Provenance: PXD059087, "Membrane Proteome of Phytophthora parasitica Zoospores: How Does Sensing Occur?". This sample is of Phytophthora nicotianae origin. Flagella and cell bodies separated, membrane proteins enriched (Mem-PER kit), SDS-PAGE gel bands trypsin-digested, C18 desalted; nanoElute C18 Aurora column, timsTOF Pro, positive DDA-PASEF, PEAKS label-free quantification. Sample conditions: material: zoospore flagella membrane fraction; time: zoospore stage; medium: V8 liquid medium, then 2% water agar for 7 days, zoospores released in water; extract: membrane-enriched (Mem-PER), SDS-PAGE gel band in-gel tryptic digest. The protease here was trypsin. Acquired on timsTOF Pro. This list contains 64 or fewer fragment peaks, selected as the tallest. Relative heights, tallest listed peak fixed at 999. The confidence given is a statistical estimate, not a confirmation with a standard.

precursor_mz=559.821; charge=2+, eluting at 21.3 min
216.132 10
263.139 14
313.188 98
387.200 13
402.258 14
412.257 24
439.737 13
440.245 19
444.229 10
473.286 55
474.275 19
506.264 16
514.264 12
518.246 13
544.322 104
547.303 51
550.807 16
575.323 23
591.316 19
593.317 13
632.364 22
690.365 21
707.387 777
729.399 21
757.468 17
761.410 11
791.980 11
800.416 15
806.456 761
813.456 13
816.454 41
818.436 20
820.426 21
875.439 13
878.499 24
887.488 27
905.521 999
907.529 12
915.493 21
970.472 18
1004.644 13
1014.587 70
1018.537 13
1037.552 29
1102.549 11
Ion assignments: 473.286: y4; 544.322: y5; 707.387: y6; 806.456: y7; 905.521: y8; 313.188: b3; 412.257: b4; 575.323: b5; 690.365: y6-NH3; 263.139: int VY
Proposed peptide: NVVVYAANIR, 0.99
Monoisotopic mass: 1117.6244 Da | Explained intensity: 81% | Neutral mass: 1117.627 Da | Residues whose order the peaks leave open: N1-V2, A7-R10